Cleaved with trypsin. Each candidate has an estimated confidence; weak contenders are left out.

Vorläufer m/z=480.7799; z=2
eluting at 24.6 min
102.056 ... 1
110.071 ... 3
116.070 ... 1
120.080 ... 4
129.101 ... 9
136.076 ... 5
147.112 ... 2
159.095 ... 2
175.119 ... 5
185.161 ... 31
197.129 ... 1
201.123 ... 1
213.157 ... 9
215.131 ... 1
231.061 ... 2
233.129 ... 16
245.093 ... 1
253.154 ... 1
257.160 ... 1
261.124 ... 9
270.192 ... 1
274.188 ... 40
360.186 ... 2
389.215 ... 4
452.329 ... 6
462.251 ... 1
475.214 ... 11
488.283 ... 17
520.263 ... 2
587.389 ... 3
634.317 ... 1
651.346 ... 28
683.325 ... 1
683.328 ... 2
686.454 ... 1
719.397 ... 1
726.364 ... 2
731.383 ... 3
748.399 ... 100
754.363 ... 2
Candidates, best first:
* IVPYVDVR [99%]
Modified residues: none; Chemical formula: C45H73N11O12; Cleavages seen: 6 of 7; Residues the ladder does not order: I1-V2
Annotation: 175.119 (y1); 274.188 (y2); 389.215 (y3); 488.283 (y4); 651.346 (y5); 748.399 (y6); 213.157 (b2); 257.160 (y2-NH3); 634.317 (y5-NH3); 197.129 (VP internal); 233.129 (PY-CO internal); 261.124 (PY internal); 136.076 (Imm-Y)